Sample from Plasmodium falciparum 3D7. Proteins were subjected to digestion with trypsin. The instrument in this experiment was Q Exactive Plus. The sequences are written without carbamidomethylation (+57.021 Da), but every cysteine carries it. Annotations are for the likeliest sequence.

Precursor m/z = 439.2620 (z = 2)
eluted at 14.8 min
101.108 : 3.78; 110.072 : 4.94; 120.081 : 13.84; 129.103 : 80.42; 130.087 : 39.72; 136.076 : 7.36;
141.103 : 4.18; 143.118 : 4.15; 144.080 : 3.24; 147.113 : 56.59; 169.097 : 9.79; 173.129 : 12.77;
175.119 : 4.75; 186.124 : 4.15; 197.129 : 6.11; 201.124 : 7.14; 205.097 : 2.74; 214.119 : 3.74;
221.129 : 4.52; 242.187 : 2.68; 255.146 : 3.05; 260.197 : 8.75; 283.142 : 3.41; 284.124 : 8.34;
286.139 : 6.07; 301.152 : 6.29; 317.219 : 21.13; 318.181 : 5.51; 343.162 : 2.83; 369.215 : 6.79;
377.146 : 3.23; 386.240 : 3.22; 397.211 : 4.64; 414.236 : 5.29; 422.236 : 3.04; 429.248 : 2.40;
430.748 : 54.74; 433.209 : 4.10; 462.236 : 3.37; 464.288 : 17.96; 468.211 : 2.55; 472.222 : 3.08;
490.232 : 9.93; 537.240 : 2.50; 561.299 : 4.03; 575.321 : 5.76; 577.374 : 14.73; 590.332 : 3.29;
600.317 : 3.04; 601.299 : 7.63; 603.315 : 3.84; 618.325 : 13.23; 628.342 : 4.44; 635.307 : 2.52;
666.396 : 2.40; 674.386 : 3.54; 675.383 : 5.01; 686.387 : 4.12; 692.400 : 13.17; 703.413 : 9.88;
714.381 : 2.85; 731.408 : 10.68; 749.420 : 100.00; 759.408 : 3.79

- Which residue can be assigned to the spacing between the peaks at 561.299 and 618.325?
  Spacing 57.026 -> glycine (G), residue mass 57.021.

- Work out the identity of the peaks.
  {"147.113": "y1 +K", "260.197": "y2 +L", "317.219": "y3 +G", "464.288": "y4 +F", "577.374": "y5 +I", "692.400": "y6 +D", "749.420": "y7 +G", "186.124": "b2 +KG", "301.152": "b3 +D", "414.236": "b4 +I", "561.299": "b5 +F", "618.325": "b6 +G", "731.408": "b7 +L", "129.103": "y1-H2O", "130.087": "y1-NH3", "242.187": "y2-H2O", "674.386": "y6-H2O", "169.097": "b2-NH3", "283.142": "b3-H2O", "284.124": "b3-NH3", "397.211": "b4-NH3", "600.317": "b6-H2O", "601.299": "b6-NH3", "714.381": "b7-NH3", "101.108": "a1", "386.240": "a4", "590.332": "a6", "703.413": "a7", "430.748": "precursor-NH3^2+", "205.097": "internal-FG", "286.139": "internal-GDI", "318.181": "internal-IFG", "433.209": "internal-GDIF", "120.081": "immonium F"}

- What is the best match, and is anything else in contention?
  1) KGDIFGLK: 0.99

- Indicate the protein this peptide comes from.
  Gametocyte surface protein P230 (PFS230, P68874), residues 2235 to 2242.

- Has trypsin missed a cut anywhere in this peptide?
  1, after K1.